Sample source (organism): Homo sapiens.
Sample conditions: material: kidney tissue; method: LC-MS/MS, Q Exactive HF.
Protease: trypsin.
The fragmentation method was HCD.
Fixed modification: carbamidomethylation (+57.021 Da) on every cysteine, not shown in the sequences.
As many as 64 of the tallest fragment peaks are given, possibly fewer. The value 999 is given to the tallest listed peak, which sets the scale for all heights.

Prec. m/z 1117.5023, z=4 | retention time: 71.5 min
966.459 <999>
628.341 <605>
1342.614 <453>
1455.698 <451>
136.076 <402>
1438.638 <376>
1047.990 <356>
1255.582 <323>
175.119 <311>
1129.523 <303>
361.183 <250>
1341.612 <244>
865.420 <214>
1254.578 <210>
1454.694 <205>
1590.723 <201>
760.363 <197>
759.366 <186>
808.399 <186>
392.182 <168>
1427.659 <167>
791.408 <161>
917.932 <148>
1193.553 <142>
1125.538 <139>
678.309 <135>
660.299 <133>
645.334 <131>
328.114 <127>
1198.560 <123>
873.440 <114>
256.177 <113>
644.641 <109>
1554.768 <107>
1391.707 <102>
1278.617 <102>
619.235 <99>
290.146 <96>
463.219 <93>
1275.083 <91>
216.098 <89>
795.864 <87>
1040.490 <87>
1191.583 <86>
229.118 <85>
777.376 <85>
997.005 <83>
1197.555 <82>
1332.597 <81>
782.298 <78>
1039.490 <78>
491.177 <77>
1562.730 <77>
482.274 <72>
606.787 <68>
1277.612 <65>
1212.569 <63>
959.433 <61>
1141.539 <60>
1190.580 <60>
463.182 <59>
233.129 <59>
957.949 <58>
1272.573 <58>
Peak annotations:
- y1, 175.119
- y2, 290.146
- y16^2, 917.932
- y17^2, 966.459
- y17^3, 644.641
- y18^2, 1047.990
- y19^2, 1129.523
- y20^2, 1193.553
- y21^2, 1275.083
- y22^2, 1332.597
- y24^2, 1438.638
- b2, 256.177
- b4, 482.274
- b5, 645.334
- b6, 808.399
- b7, 865.420
- b9, 1125.538
- b10, 1212.569
- b10^2, 606.787
- b12, 1427.659
- b13, 1590.723
- b13^2, 795.864
- y17-NH3^2, 957.949
- b4-NH3^2, 233.129
- a13, 1562.730
- internal SQ, 216.098
- internal PDD, 328.114
- internal YPDD, 491.177
- internal PDDYQ, 619.235
- internal PDDYQY, 782.298
- Imm-Y, 136.076
Match: RVPEYYGPYSSQYPDDYQYYPPGVRPESICSMPAYDR via the M+1 peak (prob. 0.90)
Intensity explained: 51%
Protein match: Pleckstrin homology domain-containing family A member 6 (PLEKHA6, Q9Y2H5)
Taxon: Homo sapiens
Order not shown by the fragments: R1-V2, P3-E4, P8-Y9, S11-Q12, P14-D15, P22-Y35